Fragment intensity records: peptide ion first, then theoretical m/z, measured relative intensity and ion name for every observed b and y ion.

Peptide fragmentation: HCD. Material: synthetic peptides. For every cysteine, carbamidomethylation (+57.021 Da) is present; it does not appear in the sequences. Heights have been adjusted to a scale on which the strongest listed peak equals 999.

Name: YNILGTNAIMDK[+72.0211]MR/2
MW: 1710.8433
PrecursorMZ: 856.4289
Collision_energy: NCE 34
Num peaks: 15
175.119 181 y1
278.114 999 b2
306.159 28 y2
391.198 236 b3
506.276 218 y3
621.302 89 y4
752.343 192 y5
865.427 184 y6
936.464 150 y7
1050.507 197 y8
1151.555 192 y9
1208.576 825 y10
1321.660 418 y11
1434.744 71 y12
1548.787 26 y13

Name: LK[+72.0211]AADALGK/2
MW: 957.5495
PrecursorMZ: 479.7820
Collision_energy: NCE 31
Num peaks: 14
147.113 444 y1
204.134 230 y2
314.207 436 b2
317.218 110 y3
378.219 10 b7²⁺
385.245 229 b3
388.255 170 y4
423.240 186 y8²⁺
503.282 56 y5
571.309 25 b5
574.320 187 y6
642.346 40 b6
645.357 999 y7
845.473 310 y8

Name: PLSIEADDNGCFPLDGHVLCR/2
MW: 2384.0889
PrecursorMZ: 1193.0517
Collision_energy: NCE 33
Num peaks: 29
175.119 195 y1
211.144 217 b2
298.176 354 b3
335.150 196 y2
411.260 61 b4
448.234 226 y3
540.303 109 b5
547.302 137 y4
611.340 56 b6
684.361 99 y5
726.367 41 b7
741.382 999 y6
841.394 60 b8
856.409 166 y7
923.404 28 y16²⁺
955.437 30 b9
969.493 43 y8
987.925 29 y17²⁺
1012.458 23 b10
1066.546 807 y9
1087.983 40 y19²⁺
1213.615 260 y10
1373.645 91 y11
1430.667 203 y12
1544.710 188 y13
1659.737 104 y14
1774.764 97 y15
1845.801 113 y16
1974.843 66 y17

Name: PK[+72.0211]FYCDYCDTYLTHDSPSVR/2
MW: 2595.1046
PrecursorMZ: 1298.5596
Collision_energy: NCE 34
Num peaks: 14
175.119 200 y1
274.187 30 y2
298.176 999 b2
445.245 505 b3
458.272 254 y4
545.304 871 y5
608.308 102 b4
660.331 205 y6
797.390 253 y7
898.438 260 y8
1011.522 152 y9
1174.585 83 y10
1275.633 168 y11
1390.660 100 y12

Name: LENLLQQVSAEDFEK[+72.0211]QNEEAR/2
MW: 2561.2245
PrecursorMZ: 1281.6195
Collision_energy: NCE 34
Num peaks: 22
175.119 190 y1
243.134 246 b2
246.156 263 y2
357.177 985 b3
375.199 158 y3
470.261 484 b4
504.241 100 y4
583.345 187 b5
618.284 242 y5
711.404 55 b6
746.343 213 y6
839.462 91 b7
946.459 346 y7
1075.501 189 y8
1222.570 469 y9
1337.597 297 y10
1466.639 300 y11
1537.677 301 y12
1624.708 999 y13
1723.777 345 y14
1851.836 167 y15
1979.894 67 y16

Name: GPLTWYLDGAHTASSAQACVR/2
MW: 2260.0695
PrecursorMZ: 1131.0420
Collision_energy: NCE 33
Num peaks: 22
155.081 291 b2
175.119 507 y1
268.166 202 b3
369.213 192 b4
505.255 85 y4
594.283 95 y11²⁺
633.314 126 y5
715.826 75 y14²⁺
791.383 133 y7
853.899 144 y16²⁺
878.415 305 y8
946.939 183 y17²⁺
949.452 363 y9
997.463 144 y18²⁺
1050.500 615 y10
1187.559 695 y11
1211.584 124 b11
1258.596 173 y12
1315.617 999 y13
1430.644 623 y14
1543.728 401 y15
1706.792 414 y16

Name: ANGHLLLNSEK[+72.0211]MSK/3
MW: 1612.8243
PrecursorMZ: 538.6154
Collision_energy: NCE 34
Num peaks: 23
147.113 556 y1
186.087 144 b2
234.145 642 y2
243.109 42 b3
283.154 61 y4²⁺
303.672 38 b6²⁺
365.185 483 y3
380.168 258 b4
391.192 90 y6²⁺
493.252 583 b5
565.301 999 y4
606.336 996 b6
686.369 44 y11²⁺
694.344 357 y5
719.420 416 b7
781.376 795 y6
833.463 147 b8
895.419 484 y7
920.495 55 b9
1008.503 152 y8
1049.537 52 b10
1121.587 85 y9
1234.671 48 y10

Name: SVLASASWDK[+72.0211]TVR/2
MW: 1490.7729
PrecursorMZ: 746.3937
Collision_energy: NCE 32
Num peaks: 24
175.119 253 y1
187.108 999 b2
274.187 85 y2
300.192 605 b3
371.229 122 b4
375.235 77 y3
438.732 15 y6²⁺
458.261 41 b5
482.248 38 y7²⁺
529.298 105 b6
561.283 39 y9²⁺
575.351 311 y4
616.330 3 b7
653.344 5 y11²⁺
690.378 162 y5
802.409 13 b8
876.457 320 y6
963.489 684 y7
1034.526 298 y8
1117.552 13 b10
1121.559 886 y9
1192.596 497 y10
1218.600 20 b11
1305.680 168 y11

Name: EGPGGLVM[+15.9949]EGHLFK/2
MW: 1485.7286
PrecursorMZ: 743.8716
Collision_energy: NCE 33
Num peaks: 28
147.113 755 y1
187.071 115 b2
294.181 621 y2
341.146 58 b4
398.167 97 b5
407.265 314 y3
488.750 84 y8²⁺
511.251 186 b6
540.743 37 b11²⁺
544.324 172 y4
545.292 45 y9²⁺
573.802 69 y10²⁺
601.346 447 y5
602.313 47 y11²⁺
610.320 42 b7
650.840 999 y12²⁺
679.350 252 y13²⁺
730.388 460 y6
757.355 39 b8
877.424 939 y7
976.492 965 y8
1080.478 94 b11
1089.576 266 y9
1146.598 370 y10
1193.562 46 b12
1203.619 398 y11
1300.672 66 y12
1340.630 38 b13

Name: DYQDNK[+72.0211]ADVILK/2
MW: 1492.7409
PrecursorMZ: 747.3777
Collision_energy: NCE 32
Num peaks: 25
147.113 946 y1
260.197 999 y2
279.098 482 b2
373.281 639 y3
407.156 203 b3
429.768 34 y7²⁺
454.193 2 b7²⁺
472.349 401 y4
486.790 39 y8²⁺
511.707 18 b8²⁺
522.183 134 b4
544.303 1 y9²⁺
587.376 528 y5
608.333 100 y10²⁺
636.226 139 b5
658.413 916 y6
689.864 5 y11²⁺
836.342 150 b6
858.529 359 y7
907.379 39 b7
972.572 355 y8
1022.406 17 b8
1087.599 833 y9
1121.475 46 b9
1215.658 239 y10

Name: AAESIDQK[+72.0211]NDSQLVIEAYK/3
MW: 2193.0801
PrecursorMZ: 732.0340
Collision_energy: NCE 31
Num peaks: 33
143.081 736 b2
147.113 322 y1
272.124 230 b3
310.176 318 y2
359.156 294 b4
361.708 17 y6²⁺
381.213 469 y3
418.250 28 y7²⁺
458.225 41 b8²⁺
472.240 229 b5
482.279 18 y8²⁺
510.256 561 y4
515.246 15 b9²⁺
572.759 57 b10²⁺
587.267 165 b6
616.276 18 b11²⁺
623.340 605 y5
715.326 119 b7
722.408 999 y6
736.847 20 b13²⁺
740.388 106 y12²⁺
804.417 27 y13²⁺
835.492 848 y7
861.931 9 y14²⁺
915.442 133 b8
963.551 191 y8
1029.485 37 b9
1050.583 86 y9
1144.512 47 b10
1165.610 101 y10
1231.544 6 b11
1279.653 153 y11
1359.602 97 b12

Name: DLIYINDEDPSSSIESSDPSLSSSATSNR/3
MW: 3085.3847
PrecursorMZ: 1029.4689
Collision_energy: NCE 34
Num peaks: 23
175.119 147 y1
229.118 345 b2
342.202 459 b3
376.194 85 y3
477.242 97 y4
505.266 193 b4
548.279 58 y5
553.775 100 y11²⁺
618.350 46 b5
635.311 84 y6
722.343 207 y7
762.842 30 y15²⁺
809.375 438 y8
922.459 150 y9
976.462 31 b8
998.459 40 y20²⁺
1009.491 122 y10
1091.489 44 b9
1106.544 999 y11
1221.571 124 y12
1308.603 86 y13
1395.635 102 y14
1524.677 112 y15

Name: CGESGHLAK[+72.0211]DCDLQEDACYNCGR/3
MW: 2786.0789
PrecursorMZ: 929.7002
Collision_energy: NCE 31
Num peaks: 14
175.119 999 y1
218.059 14 b2
232.140 755 y2
314.611 97 b6²⁺
406.671 19 b8²⁺
491.155 291 b5
628.214 31 b6
669.277 15 y5
701.772 221 b12²⁺
750.796 110 y12²⁺
944.378 136 b16²⁺
1012.452 109 b9
1402.536 130 b12
1500.584 334 y12